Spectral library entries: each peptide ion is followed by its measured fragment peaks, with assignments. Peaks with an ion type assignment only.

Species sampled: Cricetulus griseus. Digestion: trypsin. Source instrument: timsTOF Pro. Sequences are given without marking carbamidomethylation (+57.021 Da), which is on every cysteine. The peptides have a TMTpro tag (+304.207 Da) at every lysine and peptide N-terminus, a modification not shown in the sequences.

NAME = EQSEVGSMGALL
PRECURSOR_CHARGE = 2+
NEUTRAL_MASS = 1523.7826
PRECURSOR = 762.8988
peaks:
102.056 7% E immonium
434.253 6% b1
562.317 14% b2
631.332 8% b3-H2O
649.353 14% b3
750.395 10% a4
760.379 3% b4-H2O
778.388 100% b4
877.459 58% b5
934.476 31% b6
993.522 6% a7
1003.503 23% b7-H2O
1021.511 45% b7
1134.540 5% b8-H2O
1152.548 3% b8
1191.565 14% b9-H2O
1209.573 9% b9
1280.617 3% b10
Assignment confidence: 99%

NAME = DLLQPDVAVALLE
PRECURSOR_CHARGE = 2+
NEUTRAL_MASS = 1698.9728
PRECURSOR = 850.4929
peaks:
101.072 4% Q immonium
143.119 6% internal VA-CO
171.114 6% internal VA
213.088 21% internal PD
261.145 2% y2
312.155 4% internal PDV
383.193 9% internal PDVA
482.261 4% internal PDVAV
533.324 5% b2
553.296 3% internal PDVAVA
646.407 19% b3
746.473 2% a4
774.466 100% b4
969.512 2% b6-NH3
986.545 24% b6
1057.616 8% a7
1085.626 40% b7
1156.651 73% b8
1255.731 22% b9
1326.762 11% b10
Assignment confidence: 99%